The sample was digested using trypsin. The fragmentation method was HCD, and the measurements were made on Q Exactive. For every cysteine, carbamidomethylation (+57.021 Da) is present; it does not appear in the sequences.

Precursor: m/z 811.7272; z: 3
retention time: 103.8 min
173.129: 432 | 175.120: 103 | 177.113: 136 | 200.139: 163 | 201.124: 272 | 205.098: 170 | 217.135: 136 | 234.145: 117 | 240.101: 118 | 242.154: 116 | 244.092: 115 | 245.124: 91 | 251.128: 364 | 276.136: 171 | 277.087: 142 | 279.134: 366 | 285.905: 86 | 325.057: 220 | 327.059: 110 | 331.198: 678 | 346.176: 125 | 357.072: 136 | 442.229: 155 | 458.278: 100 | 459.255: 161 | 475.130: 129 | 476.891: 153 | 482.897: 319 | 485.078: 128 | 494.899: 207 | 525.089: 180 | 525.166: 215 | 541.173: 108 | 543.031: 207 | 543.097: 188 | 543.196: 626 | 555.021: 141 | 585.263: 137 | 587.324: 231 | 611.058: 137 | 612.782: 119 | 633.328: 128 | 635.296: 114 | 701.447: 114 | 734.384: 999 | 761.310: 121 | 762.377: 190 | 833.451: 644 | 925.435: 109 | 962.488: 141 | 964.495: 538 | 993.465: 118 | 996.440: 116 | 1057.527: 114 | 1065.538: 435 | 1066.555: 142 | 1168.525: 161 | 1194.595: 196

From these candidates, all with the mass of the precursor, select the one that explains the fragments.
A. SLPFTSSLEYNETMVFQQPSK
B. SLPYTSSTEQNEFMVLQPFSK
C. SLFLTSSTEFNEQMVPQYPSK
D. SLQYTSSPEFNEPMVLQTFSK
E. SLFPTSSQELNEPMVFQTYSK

Chosen: A (SLPFTSSLEYNETMVFQQPSK). Matched b and y ions per candidate: 12 for A, 2 for B, 3 for C, 3 for D and 3 for E.

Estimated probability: 99%
Ion assignments:
y2 234.145
y3 331.198
y4 459.255
y5 587.324
y6 734.384
y8 964.495
y9 1065.538
y10 1194.595
b2 201.124
b6 633.328
b8 833.451
b9 962.488
y4-NH3 442.229
a2 173.129
int NE 244.092
int FQ 276.136
int PFT 346.176